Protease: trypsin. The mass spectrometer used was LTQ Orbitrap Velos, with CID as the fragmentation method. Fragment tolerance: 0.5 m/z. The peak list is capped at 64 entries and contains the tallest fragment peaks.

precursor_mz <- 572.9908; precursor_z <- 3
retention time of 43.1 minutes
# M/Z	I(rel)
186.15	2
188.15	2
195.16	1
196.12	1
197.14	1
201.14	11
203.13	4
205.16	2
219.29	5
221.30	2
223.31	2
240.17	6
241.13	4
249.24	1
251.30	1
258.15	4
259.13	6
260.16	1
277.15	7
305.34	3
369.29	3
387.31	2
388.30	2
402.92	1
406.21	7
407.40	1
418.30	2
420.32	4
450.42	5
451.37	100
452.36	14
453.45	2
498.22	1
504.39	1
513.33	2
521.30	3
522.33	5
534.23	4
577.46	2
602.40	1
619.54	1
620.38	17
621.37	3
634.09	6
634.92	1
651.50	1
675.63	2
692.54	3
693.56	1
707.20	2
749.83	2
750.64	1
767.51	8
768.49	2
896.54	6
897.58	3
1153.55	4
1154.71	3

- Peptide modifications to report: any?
  Yes, the following: an iTRAQ 8-plex tag on the N-terminus and an iTRAQ 8-plex tag on K9.

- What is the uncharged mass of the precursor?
  M = (m/z − 1.00728) × 3 = 1715.951 Da.

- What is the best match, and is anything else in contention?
  (+304.21)-DTVFEEQIK(+304.21)
ID confidence: 99%
Other candidates: nothing close

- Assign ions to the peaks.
  b1 420.32
y1 451.37
y1 iso1 452.36
b2 521.30
b3 620.38
b3 iso1 621.37
b8(2+) 634.09
y3 692.54
y3 iso1 693.56
b4 767.51
b4 iso1 768.49
b5 896.54
b5 iso1 897.58
b7 1153.55
b7 iso1 1154.71

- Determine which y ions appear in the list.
  y1 and y3.